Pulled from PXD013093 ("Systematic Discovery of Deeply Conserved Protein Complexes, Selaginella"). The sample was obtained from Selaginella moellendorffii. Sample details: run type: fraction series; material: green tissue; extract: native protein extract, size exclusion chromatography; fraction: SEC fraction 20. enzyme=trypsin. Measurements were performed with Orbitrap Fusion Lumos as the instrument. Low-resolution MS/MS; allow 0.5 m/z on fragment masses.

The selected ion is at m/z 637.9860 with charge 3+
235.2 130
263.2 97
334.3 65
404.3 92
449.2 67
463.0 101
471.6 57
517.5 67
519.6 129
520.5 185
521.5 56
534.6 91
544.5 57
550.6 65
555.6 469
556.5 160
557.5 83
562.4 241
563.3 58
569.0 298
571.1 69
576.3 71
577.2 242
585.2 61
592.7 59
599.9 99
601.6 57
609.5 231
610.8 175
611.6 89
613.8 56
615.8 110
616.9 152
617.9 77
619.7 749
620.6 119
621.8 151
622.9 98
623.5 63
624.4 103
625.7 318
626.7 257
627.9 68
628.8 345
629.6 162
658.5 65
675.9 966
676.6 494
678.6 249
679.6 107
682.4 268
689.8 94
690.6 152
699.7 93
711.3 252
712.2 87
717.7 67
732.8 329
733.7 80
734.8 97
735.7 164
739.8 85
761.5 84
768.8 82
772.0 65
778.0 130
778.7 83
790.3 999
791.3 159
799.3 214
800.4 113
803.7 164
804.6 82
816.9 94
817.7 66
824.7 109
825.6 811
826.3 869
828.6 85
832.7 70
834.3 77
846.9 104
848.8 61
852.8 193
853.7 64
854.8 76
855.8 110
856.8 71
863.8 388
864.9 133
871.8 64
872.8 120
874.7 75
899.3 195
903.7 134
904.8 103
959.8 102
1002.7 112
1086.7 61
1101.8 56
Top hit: DFADLLQAPHADAEAISK
How sure: very strong
Modified residues: none
Elemental formula: C84H130N22O29
Precursor mass error: -0.6 ppm
Cleavages seen: 8 of 17
From protein: Protein transport protein SEC23 (SELMODRAFT_168140, D8R5T0)
Organism: Selaginella moellendorffii
Measured neutral mass: 1910.936 Da
Peak annotations: 235.2 (a2), 263.2 (b2), 334.3 (b3), 449.2 (b4), 471.6 (y9^2+), 555.6 (y11^2+), 562.4 (b5), 563.3 (b5 M+1), 619.7 (y12^2+), 675.9 (y13^2+), 732.8 (y14^2+), 790.3 (y15^2+), 825.6 (y16^2+), 899.3 (y17^2+)